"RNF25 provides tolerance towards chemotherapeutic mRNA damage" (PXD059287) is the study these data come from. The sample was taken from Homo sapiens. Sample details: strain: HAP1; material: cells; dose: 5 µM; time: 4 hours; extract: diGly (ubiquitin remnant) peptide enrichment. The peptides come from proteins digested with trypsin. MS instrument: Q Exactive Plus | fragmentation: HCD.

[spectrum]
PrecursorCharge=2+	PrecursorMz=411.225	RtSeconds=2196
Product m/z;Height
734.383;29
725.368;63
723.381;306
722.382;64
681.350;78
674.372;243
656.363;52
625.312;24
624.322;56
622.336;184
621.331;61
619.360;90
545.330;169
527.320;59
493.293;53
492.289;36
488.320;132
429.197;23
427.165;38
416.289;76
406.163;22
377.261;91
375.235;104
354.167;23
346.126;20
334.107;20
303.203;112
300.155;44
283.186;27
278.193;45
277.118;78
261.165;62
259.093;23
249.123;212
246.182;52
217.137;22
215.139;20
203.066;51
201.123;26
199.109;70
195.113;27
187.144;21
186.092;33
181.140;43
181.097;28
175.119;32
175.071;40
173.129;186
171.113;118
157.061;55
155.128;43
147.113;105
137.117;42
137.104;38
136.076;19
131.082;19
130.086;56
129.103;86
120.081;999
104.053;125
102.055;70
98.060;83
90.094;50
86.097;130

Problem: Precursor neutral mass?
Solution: 820.435 Da [(m/z − 1.00728) × 2].

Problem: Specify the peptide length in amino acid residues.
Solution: The peptide is 7 residues long.

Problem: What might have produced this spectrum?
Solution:
- FEELGVK (prob. 0.99)

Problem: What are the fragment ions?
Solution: y1 +K (147.11), y2 +V (246.18), y3 +G (303.20), y4 +L (416.29), y5 +E (545.33), y6 +E (674.37), b2 +FE (277.12), b3 +E (406.16), y1-H2O (129.10), y1-NH3 (130.09), y5-H2O (527.32), y6-H2O (656.36), a2 (249.12), int. LG (171.11), int. EE (259.09), int. ELG (300.16), int. EELG (429.20), immonium L/I (86.10), immonium E (102.06), immonium F (120.08)

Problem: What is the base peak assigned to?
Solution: Ion immonium F is the peak at m/z 120.081: the immonium ion of phenylalanine.

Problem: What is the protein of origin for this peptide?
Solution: Lactoylglutathione lyase (GLO1, Q04760), residues 142 to 148.

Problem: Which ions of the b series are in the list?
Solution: b2 and b3.

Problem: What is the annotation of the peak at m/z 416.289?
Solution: m/z 416.289 is identified as y4, representing the last 4 residues (LGVK), charge 1+.